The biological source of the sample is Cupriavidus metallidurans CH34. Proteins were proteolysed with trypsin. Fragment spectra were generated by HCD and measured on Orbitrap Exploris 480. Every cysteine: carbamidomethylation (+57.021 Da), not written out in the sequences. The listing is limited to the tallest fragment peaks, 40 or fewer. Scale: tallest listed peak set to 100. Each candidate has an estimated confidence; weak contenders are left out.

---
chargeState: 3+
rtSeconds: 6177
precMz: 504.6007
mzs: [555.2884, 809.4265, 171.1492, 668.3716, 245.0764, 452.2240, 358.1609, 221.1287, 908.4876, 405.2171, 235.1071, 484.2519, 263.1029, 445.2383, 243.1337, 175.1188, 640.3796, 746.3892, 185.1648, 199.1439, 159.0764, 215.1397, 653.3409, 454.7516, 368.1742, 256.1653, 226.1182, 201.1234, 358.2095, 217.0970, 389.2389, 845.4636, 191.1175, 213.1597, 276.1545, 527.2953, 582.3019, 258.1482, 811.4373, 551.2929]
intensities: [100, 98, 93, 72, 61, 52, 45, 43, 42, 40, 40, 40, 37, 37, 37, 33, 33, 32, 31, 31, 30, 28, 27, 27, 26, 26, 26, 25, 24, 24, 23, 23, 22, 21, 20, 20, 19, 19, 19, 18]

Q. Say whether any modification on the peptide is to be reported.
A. No reportable modification.

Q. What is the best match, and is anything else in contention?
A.
- FDELVVGVAHSPNK (confident, 99%)

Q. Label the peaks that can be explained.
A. 235.1071 a2; 256.1653 VVG internal; 263.1029 b2; 358.1609 DEL internal; 358.2095 y3; 405.2171 y8^2; 445.2383 y4; 454.7516 y9^2; 582.3019 y5; 653.3409 y6; 809.4265 y8; 908.4876 y9

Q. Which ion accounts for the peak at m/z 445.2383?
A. The signal at m/z 445.2383 is annotated y4: the last 4 residues (SPNK), charge 1+.

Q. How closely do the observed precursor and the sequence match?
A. A theoretical m/z of 504.5999 puts the error at +1.5 ppm.